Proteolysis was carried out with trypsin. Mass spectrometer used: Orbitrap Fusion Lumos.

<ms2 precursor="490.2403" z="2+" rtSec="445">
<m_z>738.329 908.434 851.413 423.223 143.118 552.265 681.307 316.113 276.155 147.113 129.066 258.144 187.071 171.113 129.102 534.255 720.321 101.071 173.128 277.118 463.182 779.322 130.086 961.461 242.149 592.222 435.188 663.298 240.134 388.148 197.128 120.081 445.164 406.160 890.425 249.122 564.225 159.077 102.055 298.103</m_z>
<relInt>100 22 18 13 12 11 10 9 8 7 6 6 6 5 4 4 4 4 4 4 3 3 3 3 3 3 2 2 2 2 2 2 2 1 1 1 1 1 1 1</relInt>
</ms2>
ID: AGLGEEFEK
Match probability: 0.99
Mods: none
Chemical formula: C43H66N10O16
Calculated mass: 978.4658 Da
Error: +0.2 ppm
Share of listed intensity explained: 93%
Bond coverage: 8 of 8
Residues whose order the peaks leave open: none
Fragment matches:
a_2	101.071
immonium E	102.055
immonium F	120.081
b_2	129.066
y_1-H2O	129.102
y_1-NH3	130.086
internal GL-CO	143.118
y_1	147.113
internal GE-CO	159.077
internal GL	171.113
internal GE	187.071
b_3	242.149
internal EF-CO	249.122
y_2-H2O	258.144
y_2	276.155
internal EF	277.118
internal GEE-H2O	298.103
internal GEE	316.113
internal EEF-H2O	388.148
internal EEF	406.160
y_3	423.223
internal GEEF	463.182
y_4-H2O	534.255
y_4	552.265
y_5-H2O	663.298
y_5	681.307
y_6-H2O	720.321
y_6	738.329
y_7	851.413
y_8-H2O	890.425
y_8	908.434